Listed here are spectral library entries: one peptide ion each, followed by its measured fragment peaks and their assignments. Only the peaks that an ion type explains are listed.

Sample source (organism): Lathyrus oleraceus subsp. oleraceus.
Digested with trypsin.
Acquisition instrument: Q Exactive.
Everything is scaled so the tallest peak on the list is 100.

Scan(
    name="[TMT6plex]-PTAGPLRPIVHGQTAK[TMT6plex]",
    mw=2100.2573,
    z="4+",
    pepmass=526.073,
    peaks=[(110.072,63,"immonium H"),(183.149,4,"int PL-CO"),(195.088,5,"int HG"),(211.144,4,"int PL"),(230.170,34,"tag ion"),(329.708,3,"y4-H2O++"),(350.218,4,"int IVH"),(376.276,25,"y1+"),(400.275,2,"a2+"),(428.271,5,"b2+"),(435.754,3,"y6++"),(447.313,32,"y2+"),(499.307,7,"b3+"),(501.802,2,"b8-NH3++"),(530.350,2,"y3-H2O+"),(548.361,30,"y3+"),(556.330,18,"b4+"),(653.381,2,"b5+"),(659.393,4,"y4-NH3+"),(713.431,3,"b12++"),(716.414,4,"y5-NH3+"),(733.438,13,"y5+"),(738.475,2,"a6+"),(766.465,3,"b6+"),(837.504,3,"y14++"),(905.542,8,"b7-NH3+"),(922.568,20,"b7+"),(1019.623,7,"b8+"),(1104.716,62,"a9+"),(1132.704,57,"b9+"),(1203.778,100,"a10+"),(1231.772,74,"b10+"),(1340.839,11,"a11+"),(1368.836,7,"b11+")]
)
Estimated probability: 0.99

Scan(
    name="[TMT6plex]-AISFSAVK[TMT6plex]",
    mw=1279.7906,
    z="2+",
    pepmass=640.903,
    peaks=[(120.081,4,"immonium F"),(230.170,100,"tag ion"),(273.212,28,"a1+"),(301.207,61,"b1+"),(322.140,3,"int SFS"),(376.275,42,"y1+"),(386.296,12,"a2+"),(414.291,27,"b2+"),(434.260,9,"y6++"),(473.329,5,"a3+"),(475.344,16,"y2+"),(483.313,4,"b3-H2O+"),(501.323,25,"b3+"),(546.381,15,"y3+"),(620.397,7,"a4+"),(630.381,3,"b4-H2O+"),(633.413,15,"y4+"),(648.390,15,"b4+"),(707.430,5,"a5+"),(717.415,4,"b5-H2O+"),(735.424,23,"b5+"),(778.465,8,"a6+"),(780.482,14,"y5+"),(788.453,10,"b6-H2O+"),(806.461,21,"b6+"),(867.515,26,"y6+"),(877.537,3,"a7+"),(905.530,9,"b7+"),(980.597,12,"y7+"),(1280.799,70,"precursor+")]
)
Estimated probability: 0.99

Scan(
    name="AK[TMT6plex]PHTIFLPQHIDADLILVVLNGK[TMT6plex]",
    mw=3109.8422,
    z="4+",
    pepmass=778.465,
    peaks=[(110.072,29,"immonium H"),(230.170,30,"tag ion"),(376.276,19,"y1+"),(429.303,5,"b2+"),(433.297,81,"y2+"),(663.414,24,"b4+"),(746.451,8,"b5-H2O+"),(764.461,9,"b5+"),(859.537,9,"b6-H2O+"),(877.546,12,"b6+"),(1024.616,14,"b7+"),(1137.698,11,"b8+"),(1165.694,100,"y19-NH3++"),(1362.809,7,"b10+"),(1499.868,18,"b11+"),(1612.955,5,"b12+"),(2027.127,30,"b16+"),(2140.207,6,"b17+")]
)
Estimated probability: 0.99

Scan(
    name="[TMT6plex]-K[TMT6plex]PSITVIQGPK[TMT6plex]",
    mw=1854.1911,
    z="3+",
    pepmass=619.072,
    peaks=[(230.170,86,"tag ion"),(294.218,4,"b1++"),(376.275,26,"y1+"),(473.329,32,"y2+"),(530.350,36,"y3+"),(559.434,16,"a1+"),(587.428,28,"b1+"),(640.395,5,"y4-H2O+"),(641.382,16,"y4-NH3+"),(658.407,14,"y4+"),(743.517,11,"a3+"),(771.492,38,"y5+"),(856.602,46,"a4+"),(884.601,27,"b4+"),(957.655,27,"a5+"),(967.633,22,"b5-H2O+"),(985.643,100,"b5+"),(1056.722,21,"a6+"),(1066.702,11,"b6-H2O+"),(1084.712,34,"b6+"),(1461.906,7,"b10-H2O+")]
)
Estimated probability: 0.99